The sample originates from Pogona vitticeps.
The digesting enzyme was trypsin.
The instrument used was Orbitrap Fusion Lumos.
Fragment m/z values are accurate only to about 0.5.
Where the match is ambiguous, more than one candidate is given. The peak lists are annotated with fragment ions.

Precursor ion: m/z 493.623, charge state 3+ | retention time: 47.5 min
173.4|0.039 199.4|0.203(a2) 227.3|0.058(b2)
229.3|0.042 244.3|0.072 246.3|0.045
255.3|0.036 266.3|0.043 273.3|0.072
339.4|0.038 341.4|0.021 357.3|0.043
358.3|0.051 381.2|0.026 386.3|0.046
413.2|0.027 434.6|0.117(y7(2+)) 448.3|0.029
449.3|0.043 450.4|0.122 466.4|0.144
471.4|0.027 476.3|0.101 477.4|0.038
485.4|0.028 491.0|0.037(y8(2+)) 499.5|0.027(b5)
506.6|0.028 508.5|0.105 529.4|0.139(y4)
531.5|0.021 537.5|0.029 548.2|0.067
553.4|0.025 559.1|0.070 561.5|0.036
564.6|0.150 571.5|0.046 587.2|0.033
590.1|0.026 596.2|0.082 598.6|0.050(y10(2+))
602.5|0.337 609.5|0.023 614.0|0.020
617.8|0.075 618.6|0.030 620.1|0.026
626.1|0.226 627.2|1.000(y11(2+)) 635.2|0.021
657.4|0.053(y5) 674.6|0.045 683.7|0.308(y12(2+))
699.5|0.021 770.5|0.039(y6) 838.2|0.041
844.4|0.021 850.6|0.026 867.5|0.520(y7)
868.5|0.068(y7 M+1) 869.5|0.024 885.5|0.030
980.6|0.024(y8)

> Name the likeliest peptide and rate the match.
IIGTNLPLKPC(cam)PR
ID confidence: 99%